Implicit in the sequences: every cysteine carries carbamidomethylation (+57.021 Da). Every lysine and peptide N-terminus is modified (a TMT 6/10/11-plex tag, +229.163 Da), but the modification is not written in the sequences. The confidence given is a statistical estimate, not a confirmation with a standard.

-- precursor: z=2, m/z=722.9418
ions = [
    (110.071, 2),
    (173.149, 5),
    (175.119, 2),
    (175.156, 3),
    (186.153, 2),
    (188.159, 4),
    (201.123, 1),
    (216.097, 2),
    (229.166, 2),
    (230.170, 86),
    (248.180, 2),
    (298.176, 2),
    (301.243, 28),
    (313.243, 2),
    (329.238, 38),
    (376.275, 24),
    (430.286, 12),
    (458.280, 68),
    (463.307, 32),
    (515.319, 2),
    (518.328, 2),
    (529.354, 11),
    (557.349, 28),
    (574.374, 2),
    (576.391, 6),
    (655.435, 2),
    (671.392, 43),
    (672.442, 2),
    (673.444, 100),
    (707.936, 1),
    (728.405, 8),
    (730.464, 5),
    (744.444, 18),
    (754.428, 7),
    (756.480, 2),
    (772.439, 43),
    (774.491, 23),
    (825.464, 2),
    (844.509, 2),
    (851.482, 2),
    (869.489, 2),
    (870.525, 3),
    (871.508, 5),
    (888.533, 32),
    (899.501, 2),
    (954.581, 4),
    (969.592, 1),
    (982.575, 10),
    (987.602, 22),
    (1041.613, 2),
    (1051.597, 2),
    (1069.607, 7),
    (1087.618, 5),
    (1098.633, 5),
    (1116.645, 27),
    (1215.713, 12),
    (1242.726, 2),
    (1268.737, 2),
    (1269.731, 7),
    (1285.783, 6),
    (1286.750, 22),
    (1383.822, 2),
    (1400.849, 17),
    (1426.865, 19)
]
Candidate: VEVNTPLSK
Reliability: near certain
Molecular formula: C59[13C]8H115N13[15N]2O19; Theoretical neutral mass: 1443.8703 Da; Mass error: -0.8 ppm; Intensity explained: 83%; Bond coverage: 8 of 8; Source protein: Valine--tRNA ligase (valS, Q931Q1); Position in protein: 738-746; Organism: Staphylococcus aureus; Precursor neutral mass: 1443.869 Da
Fragment assignments:
* 201.123 = int. LS
* 216.097 = int. NT
* 230.170 = whole tag
* 298.176 = int. PLS
* 301.243 = a1
* 329.238 = b1
* 376.275 = y1
* 430.286 = a2
* 458.280 = b2
* 463.307 = y2
* 529.354 = a3
* 557.349 = b3
* 576.391 = y3
* 655.435 = y4-18
* 671.392 = b4
* 673.444 = y4
* 744.444 = a5
* 754.428 = b5-18
* 756.480 = y5-18
* 772.439 = b5
* 774.491 = y5
* 851.482 = b6-18
* 869.489 = b6
* 870.525 = y6-18
* 871.508 = y6-17
* 888.533 = y6
* 954.581 = a7
* 969.592 = y7-18
* 982.575 = b7
* 987.602 = y7
* 1041.613 = a8
* 1051.597 = b8-18
* 1069.607 = b8
* 1098.633 = y8-18
* 1116.645 = y8

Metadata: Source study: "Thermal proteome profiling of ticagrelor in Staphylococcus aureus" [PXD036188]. Biological source: Staphylococcus aureus. Sample details: tmt mix: ticagrelor doses and temperatures (2D thermal proteome profiling). Proteins were proteolysed with trypsin. Instrument: Q Exactive.